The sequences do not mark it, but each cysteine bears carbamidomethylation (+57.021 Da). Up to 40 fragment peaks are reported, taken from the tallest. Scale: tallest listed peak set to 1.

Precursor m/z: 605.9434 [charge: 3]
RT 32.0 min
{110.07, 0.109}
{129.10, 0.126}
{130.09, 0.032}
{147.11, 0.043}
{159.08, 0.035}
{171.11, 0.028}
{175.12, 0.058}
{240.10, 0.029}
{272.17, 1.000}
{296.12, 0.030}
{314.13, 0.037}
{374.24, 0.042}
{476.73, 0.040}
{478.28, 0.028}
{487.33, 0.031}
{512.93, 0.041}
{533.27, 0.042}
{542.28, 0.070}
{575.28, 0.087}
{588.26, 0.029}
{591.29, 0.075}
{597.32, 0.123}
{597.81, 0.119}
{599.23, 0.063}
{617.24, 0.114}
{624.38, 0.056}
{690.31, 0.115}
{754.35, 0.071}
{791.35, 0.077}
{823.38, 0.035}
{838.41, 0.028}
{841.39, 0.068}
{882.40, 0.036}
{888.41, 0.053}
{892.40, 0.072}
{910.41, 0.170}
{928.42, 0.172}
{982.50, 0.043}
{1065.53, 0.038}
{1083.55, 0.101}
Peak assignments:
| m/z | ion |
|---|---|
| 110.07 | immonium H |
| 159.08 | a2 |
| 175.12 | y1 |
| 272.17 | y2 |
| 296.12 | PTD-H2O internal |
| 314.13 | PTD internal |
| 575.28 | y5 |
| 591.29 | b6 |
| 617.24 | PTDSTD internal |
| 690.31 | y6 |
| 754.35 | b7 |
| 791.35 | y7 |
| 823.38 | b8-H2O |
| 841.39 | b8 |
| 888.41 | y8 |
| 910.41 | b9-H2O |
| 928.42 | b9 |
Top hit: AN[Deamidated]GPHLYSSPTDSTDPR, 0.99
Modified residues: deamidation on N2
Precursor mass error: +0.7 ppm
Backbone bonds with an ion: 9 of 16
Protein match: PHD finger protein 12 (PHF12, Q96QT6)
Location: 547-563
Organism: Homo sapiens
Neutral mass: 1814.808 Da
Residues the ladder does not order: A1-L6, S13-D15

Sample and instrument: Sample species: Homo sapiens. Sample conditions: strain: U2OS; material: cells; method: Q Exactive HF; fraction: F1. Enzyme: trypsin. MS2 fragmentation method: HCD.